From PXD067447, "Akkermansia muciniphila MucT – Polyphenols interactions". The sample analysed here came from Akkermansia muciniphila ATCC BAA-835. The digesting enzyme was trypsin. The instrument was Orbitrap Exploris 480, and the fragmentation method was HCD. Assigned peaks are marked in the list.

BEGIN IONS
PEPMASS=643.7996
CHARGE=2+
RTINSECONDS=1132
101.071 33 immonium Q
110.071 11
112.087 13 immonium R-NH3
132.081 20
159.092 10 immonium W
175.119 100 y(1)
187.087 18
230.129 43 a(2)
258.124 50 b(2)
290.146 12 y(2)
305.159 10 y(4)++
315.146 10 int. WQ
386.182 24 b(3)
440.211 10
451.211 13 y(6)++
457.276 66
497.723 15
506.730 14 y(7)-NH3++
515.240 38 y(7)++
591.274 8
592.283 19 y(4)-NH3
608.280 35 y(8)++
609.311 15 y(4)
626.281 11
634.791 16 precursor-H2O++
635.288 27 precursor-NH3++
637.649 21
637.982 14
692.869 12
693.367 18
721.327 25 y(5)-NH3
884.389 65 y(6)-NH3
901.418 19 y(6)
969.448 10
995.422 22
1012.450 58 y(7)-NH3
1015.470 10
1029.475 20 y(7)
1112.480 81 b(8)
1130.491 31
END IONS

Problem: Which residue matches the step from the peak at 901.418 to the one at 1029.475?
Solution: Subtraction gives 128.057, which matches the residue mass of glutamine (Q) (128.059).

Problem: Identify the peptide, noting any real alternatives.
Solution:
1) AWQYEYRDR, probability 0.99